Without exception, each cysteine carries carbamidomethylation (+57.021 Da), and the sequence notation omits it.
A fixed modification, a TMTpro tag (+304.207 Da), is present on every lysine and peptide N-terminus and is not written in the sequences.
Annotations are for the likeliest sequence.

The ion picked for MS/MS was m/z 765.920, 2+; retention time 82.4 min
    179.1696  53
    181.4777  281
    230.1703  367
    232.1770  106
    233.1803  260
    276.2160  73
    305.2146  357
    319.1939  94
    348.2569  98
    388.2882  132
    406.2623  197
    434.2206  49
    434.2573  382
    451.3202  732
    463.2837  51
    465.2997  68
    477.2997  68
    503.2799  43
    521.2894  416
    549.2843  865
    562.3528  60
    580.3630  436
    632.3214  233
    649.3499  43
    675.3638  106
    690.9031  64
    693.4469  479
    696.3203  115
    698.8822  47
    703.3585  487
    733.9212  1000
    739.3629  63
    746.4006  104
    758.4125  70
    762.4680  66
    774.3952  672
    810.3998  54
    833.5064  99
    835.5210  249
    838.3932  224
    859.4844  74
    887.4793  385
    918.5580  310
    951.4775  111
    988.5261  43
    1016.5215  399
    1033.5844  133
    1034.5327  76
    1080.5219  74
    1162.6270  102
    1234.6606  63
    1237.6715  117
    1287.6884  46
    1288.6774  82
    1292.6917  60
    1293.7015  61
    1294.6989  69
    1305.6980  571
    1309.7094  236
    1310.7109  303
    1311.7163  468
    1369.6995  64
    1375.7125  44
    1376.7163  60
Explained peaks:
m/z 451.32: y1
m/z 580.36: y2
m/z 693.45: y3
m/z 835.52: y5
m/z 434.26: b1
m/z 549.28: b2
m/z 696.32: b3
m/z 838.39: b5
m/z 951.48: b6
m/z 1080.52: b7
m/z 562.35: y2-H2O
m/z 918.56: y6-CH4SO
m/z 1033.58: y7-CH4SO
m/z 632.32: b3-CH4SO
m/z 703.36: b4-CH4SO
m/z 774.40: b5-CH4SO
m/z 887.48: b6-CH4SO
m/z 1016.52: b7-CH4SO
m/z 406.26: a1
m/z 521.29: a2
m/z 810.40: a5
m/z 733.92: prec-CH4SO++
m/z 305.21: tag ion
Interpretation: EDM(ox)AALEK [0.99]
Mods: oxidation on M3 | Elemental formula: C53[13C]14H113N11[15N]4O22S | Observed mass: 1529.825 Da | Stretches of unproven order: none

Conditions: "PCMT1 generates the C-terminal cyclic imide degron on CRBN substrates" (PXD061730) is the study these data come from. Species listed for the study: Homo sapiens and Mus musculus. Recorded for this sample: run type: fraction series; material: hippocampus; tmt channels: wild type and Crbn knockout mice (4 each); fraction: 14. The peptides come from proteins digested with trypsin. Setup: Orbitrap Eclipse, HCD.